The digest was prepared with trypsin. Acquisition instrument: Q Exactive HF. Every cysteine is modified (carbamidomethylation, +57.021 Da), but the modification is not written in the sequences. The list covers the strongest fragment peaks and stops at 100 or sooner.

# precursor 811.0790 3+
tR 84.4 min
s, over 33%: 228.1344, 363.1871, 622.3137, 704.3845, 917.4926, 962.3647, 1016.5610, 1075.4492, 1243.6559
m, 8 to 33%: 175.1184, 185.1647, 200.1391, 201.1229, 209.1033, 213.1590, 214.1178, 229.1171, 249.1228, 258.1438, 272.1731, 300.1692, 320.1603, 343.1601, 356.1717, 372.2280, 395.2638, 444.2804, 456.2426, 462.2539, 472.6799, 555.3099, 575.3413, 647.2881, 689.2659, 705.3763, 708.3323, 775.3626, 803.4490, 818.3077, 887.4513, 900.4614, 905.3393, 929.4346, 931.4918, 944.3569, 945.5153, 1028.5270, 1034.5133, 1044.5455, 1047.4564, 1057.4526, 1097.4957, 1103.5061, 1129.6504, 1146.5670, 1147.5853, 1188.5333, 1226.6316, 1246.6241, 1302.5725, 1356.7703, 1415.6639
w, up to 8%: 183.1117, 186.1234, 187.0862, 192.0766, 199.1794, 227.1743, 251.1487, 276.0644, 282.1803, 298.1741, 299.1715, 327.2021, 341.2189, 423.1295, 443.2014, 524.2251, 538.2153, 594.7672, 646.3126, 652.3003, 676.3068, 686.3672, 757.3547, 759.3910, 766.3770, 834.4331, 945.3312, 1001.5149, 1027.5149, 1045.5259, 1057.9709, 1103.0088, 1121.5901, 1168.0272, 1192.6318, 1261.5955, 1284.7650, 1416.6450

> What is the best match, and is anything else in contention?
AHFSMDESGILNLVNVELVSEK (0.99)

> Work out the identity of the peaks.
185.16 [internal-LV-28] | 186.12 [internal-VN-28] | 199.18 [internal-IL-28] | 200.14 [internal-LN-28] | 201.12 [internal-VE-28] | 209.10 [b2] | 213.16 [internal-LV] | 214.12 [internal-VN] | 227.17 [internal-IL] | 228.13 [internal-LN] | 229.12 [internal-VE] | 258.14 [y2-18] | 327.20 [internal-NLV] | 341.22 [internal-ILN] | 343.16 [internal-NVE] | 356.17 [b3] | 363.19 [y3] | 443.20 [b4] | 456.24 [internal-NVEL] | 462.25 [y4] | 472.68 [b9-18^2] | 575.34 [y5] | 594.77 [b11^2] | 686.37 [y6-18] | 689.27 [b6] | 704.38 [y6] | 708.33 [b13^2] | 803.45 [y7] | 818.31 [b7] | 900.46 [y8-17] | 905.34 [b8] | 917.49 [y8] | 944.36 [b9-18] | 962.36 [b9] | 1016.56 [y9] | 1047.46 [a10] | 1057.45 [b10-18] | 1075.45 [b10] | 1129.65 [y10] | 1188.53 [b11] | 1302.57 [b12] | 1356.77 [y12] | 1415.66 [b13]

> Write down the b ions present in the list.
b2, b3, b4, b6, b7, b8, b9, b10, b11, b12 and b13.

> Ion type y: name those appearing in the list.
y3, y4, y5, y6, y7, y8, y9, y10 and y12.